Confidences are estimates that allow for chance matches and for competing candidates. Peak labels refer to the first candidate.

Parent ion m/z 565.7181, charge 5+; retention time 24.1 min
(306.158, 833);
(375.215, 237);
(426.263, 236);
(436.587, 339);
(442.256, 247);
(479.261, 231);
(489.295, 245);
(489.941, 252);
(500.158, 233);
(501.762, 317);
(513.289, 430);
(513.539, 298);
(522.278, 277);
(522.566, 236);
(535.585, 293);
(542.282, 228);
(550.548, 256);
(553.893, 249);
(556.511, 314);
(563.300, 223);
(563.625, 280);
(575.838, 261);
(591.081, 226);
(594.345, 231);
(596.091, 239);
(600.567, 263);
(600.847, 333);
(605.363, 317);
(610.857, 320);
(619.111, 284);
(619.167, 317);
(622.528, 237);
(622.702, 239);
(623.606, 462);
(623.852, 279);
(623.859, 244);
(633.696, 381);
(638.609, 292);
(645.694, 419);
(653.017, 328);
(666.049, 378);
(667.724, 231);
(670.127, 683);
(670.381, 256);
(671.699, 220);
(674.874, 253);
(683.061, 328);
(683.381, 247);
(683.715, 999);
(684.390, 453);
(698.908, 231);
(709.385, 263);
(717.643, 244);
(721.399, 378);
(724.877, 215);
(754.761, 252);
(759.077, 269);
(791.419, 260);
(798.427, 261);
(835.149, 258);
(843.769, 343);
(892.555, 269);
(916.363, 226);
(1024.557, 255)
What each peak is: 542.282 -> y9^2 | 442.256 -> y11^3 | 791.419 -> y13^2 | 1024.557 -> y17^2 | 683.381 -> y17^3 | 754.761 -> y19^3 | 563.300 -> b4 | 306.158 -> a2
ID: FWTKTLPQKIQELKASQDKHREL, 60%
Neutral mass: 2823.554 Da

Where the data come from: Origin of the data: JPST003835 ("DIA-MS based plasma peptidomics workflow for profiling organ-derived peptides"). Source organism: Mus musculus. Experimental condition: material: liver; extract: endogenous peptide extract. Peptides analyzed as is, no protease digest. Instrument | timsTOF HT.